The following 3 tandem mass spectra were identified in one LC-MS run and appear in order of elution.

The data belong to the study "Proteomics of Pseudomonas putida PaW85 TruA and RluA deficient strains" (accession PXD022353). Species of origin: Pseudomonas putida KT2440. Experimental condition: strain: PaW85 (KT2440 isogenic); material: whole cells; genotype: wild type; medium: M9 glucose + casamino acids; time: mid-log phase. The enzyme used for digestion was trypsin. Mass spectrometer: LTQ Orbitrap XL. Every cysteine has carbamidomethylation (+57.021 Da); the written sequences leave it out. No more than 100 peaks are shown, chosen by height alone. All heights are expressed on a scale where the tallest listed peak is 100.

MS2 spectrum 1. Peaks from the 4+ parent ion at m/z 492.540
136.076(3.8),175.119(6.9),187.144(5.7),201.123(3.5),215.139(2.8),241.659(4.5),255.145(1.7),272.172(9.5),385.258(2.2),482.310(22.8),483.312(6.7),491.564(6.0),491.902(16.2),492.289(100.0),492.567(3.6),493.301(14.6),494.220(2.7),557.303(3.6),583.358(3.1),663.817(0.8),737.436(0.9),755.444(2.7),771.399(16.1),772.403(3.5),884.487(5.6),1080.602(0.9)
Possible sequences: {"ALRSEVDILTLTATPIPR isolated at M+1": "99%"}
Mods: none
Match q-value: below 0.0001
Residues the ladder does not order: A1-E5, V6-D7, L9-L11, T12-A13
Explained peaks: y1+ at 175.12, int(LT-CO) at 187.14, int(LT) at 215.14, y4++ at 241.66, y2-NH3+ at 255.15, y2+ at 272.17, y3+ at 385.26, y4+ at 482.31, y4+ M+1 at 483.31, p++++ at 492.29, b5+ at 557.30, y5+ at 583.36, y7-H2O+ at 737.44, y7+ at 755.44, b7+ at 771.40, b7+ M+1 at 772.40, b8+ at 884.49, b10-H2O+ at 1080.60

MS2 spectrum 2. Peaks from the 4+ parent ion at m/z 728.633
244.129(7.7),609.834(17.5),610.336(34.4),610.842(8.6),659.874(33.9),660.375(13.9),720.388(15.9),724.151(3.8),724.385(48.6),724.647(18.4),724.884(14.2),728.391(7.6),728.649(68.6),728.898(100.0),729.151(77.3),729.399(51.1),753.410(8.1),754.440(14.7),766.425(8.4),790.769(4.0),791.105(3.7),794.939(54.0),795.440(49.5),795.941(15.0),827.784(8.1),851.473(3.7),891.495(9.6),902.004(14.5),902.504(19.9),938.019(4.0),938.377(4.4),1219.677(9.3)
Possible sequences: {"ASYGADKMNVATLGNVVSQLHMHVIVR isolated at M+1": "90%"}
Mods: none
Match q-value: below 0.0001
Residues the ladder does not order: A1-A11, N15-V16, S18-L20, M22-R27
Explained peaks: int(DK) at 244.13, y10++ at 610.34, y10++ M+1 at 610.84, y11++ at 659.87, y11++ M+1 at 660.38, y6+ at 754.44, y13++ at 766.43, y14++ at 794.94, y14++ M+1 at 795.44, y14++ M+2 at 795.94, y15++ at 851.47, y7+ at 891.50, y16++ at 902.00, y16++ M+1 at 902.50, y10+ at 1219.68

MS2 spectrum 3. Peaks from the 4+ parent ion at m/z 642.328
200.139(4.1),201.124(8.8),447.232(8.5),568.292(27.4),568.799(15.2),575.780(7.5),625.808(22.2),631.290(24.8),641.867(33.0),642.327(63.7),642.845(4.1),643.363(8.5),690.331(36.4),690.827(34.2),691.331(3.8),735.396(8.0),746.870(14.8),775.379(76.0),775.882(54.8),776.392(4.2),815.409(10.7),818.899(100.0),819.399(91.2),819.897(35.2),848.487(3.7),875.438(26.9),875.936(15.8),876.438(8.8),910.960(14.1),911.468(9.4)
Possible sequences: {"ISDVSEIALSGLEDIEGYDRLNR isolated at M+2": "99%"}
Mods: none
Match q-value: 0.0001
Residues the ladder does not order: I1-S2, D3-E6, I15-E16, G17-R23
Explained peaks: b2+ at 201.12, y7++ at 447.23, y9++ at 568.29, y9++ M+1 at 568.80, y10++ at 625.81, b6+ at 631.29, y11++ at 690.33, y11++ M+1 at 690.83, y11++ M+2 at 691.33, y12++ at 746.87, y13++ at 775.38, y13++ M+1 at 775.88, b8+ at 815.41, y14++ at 818.90, y14++ M+1 at 819.40, y14++ M+2 at 819.90, y15++ at 875.44, y15++ M+1 at 875.94, y15++ M+2 at 876.44, y16++ at 910.96, y16++ M+1 at 911.47